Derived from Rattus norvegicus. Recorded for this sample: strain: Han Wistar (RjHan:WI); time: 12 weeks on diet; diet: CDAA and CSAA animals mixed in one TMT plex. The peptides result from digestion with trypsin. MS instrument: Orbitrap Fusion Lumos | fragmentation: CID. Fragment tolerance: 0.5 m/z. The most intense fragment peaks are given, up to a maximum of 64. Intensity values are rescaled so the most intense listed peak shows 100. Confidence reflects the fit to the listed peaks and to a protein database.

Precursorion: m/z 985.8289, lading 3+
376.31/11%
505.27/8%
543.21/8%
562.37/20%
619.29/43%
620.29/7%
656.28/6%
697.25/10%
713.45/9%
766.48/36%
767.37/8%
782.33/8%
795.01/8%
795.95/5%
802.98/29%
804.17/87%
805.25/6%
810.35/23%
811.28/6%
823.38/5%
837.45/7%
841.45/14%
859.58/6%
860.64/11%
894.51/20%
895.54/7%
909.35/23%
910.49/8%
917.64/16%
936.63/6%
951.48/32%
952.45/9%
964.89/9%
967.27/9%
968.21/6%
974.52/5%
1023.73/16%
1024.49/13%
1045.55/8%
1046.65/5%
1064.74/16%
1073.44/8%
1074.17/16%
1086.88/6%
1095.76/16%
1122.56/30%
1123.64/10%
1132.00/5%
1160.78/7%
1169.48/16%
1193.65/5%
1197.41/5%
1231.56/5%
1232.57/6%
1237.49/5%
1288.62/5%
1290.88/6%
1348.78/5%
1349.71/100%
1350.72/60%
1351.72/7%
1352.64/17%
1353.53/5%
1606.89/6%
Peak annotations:
* 376.31 = y(1)
* 505.27 = y(2)
* 562.37 = y(3)
* 619.29 = y(4)
* 766.48 = y(5)
* 837.45 = y(6)
* 894.51 = y(7)
* 951.48 = y(8)
* 1193.65 = y(10)
* 1606.89 = y(15)
* 804.17 = y(15)^2+
* 860.64 = y(16)^2+
* 917.64 = y(17)^2+
* 967.27 = y(18)^2+
* 1073.44 = y(20)^2+
* 697.25 = b(5)
* 810.35 = b(6)
* 909.35 = b(7)
* 1122.56 = b(9)
* 1349.71 = b(11)
* 1095.76 = b(21)^2+
* 1169.48 = b(22)^2+
* 1290.88 = b(25)^2+
* 795.01 = y(15)-H2O^2+
* 782.33 = a(6)
* 1064.74 = y(9) or y(20)-H2O^2+
* 620.29 = y(4) isotope
* 767.37 = y(5) isotope
* 811.28 = b(6) isotope
* 895.54 = y(7) isotope
* 910.49 = b(7) isotope
* 952.45 = y(8) isotope
* 1123.64 = b(9) isotope
* 1350.72 = b(11) isotope
Best match: [+229.1629]-GSDC[+47.9847]GIVNVNIPTSGAEIGGAFGGEK[+229.1629]
Probability correct: 80%
Observed mass: 2954.465 Da